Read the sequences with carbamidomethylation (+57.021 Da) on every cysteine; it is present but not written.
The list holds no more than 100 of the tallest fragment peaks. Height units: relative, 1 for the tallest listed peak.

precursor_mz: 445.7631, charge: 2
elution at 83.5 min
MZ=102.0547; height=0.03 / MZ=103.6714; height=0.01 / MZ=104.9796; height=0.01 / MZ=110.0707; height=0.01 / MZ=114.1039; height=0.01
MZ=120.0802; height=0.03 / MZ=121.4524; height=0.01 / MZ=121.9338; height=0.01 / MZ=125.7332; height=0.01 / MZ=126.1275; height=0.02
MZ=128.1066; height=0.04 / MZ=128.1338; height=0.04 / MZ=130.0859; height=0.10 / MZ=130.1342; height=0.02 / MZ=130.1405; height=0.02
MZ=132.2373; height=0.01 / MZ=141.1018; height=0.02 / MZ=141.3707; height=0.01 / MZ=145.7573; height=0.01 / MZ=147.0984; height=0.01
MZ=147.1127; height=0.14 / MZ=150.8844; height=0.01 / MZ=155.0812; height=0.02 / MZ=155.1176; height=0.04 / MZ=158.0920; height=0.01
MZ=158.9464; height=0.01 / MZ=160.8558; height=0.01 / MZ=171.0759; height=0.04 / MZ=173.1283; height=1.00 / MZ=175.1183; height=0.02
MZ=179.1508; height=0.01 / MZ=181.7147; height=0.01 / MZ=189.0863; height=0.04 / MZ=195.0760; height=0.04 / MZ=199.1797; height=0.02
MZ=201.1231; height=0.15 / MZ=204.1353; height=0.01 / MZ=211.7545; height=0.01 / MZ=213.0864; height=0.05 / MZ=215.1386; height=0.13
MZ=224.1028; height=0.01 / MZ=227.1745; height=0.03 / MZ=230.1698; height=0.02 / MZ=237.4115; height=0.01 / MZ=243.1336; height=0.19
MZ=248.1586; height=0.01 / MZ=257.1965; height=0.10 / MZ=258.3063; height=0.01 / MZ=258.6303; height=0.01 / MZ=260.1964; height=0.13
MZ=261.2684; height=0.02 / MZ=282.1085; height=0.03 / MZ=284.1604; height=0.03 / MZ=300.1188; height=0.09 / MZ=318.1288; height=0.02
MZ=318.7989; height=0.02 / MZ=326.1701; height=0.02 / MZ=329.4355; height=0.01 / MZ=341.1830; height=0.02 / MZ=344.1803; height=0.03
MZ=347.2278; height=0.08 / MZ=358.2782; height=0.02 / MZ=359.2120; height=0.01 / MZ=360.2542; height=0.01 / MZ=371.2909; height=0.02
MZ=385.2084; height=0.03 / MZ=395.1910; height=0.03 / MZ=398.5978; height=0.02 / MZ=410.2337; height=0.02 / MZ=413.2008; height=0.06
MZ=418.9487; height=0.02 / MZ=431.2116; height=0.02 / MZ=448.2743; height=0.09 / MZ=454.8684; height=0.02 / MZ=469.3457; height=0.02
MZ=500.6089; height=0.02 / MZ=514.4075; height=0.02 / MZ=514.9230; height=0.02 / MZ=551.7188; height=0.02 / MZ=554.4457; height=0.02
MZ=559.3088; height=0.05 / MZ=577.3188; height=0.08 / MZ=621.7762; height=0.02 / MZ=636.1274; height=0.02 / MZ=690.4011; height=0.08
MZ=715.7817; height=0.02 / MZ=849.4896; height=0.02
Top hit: SLLETSLK (confidence 99%)
Chemical formula: C39H71N9O14; Calculated mass: 889.5120 Da; Precursor mass error: -0.4 ppm; Intensity explained: 65%; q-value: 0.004; Protein match: Ribosome-binding protein 1 (MGAL_10B058790, A0A8B6CZE9); Position in protein: 228-235; Taxon: Mytilus galloprovincialis; Precursor neutral mass: 889.512 Da; Residues whose order the peaks leave open: S1-L2
Peak annotations: 102.0547 = immonium E | 130.0859 = y1-NH3+ | 147.1127 = y1+ | 171.0759 = internal-TS-H2O | 173.1283 = a2+ | 189.0863 = internal-TS | 199.1797 = internal-LL-CO | 201.1231 = b2+ | 215.1386 = internal-LE-CO | 227.1745 = internal-LL | 243.1336 = internal-LE | 260.1964 = y2+ | 300.1188 = internal-ETS-H2O | 318.1288 = internal-ETS | 326.1701 = internal-LET-H2O | 344.1803 = internal-LET | 347.2278 = y3+ | 431.2116 = internal-LETS | 448.2743 = y4+ | 559.3088 = y5-H2O+ | 577.3188 = y5+ | 690.4011 = y6+

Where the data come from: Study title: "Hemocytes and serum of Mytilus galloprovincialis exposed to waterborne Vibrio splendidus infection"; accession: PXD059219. Sample species: Mytilus galloprovincialis. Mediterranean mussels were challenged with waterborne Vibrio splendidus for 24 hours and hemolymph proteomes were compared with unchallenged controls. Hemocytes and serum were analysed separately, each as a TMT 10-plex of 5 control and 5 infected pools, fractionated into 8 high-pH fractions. Sample details: run type: fraction series; material: hemocytes; tmt mix: 5 control and 5 Vibrio splendidus infected pools; fraction: high pH fraction 1. The proteins underwent trypsin digestion. Source instrument: LTQ Orbitrap Elite.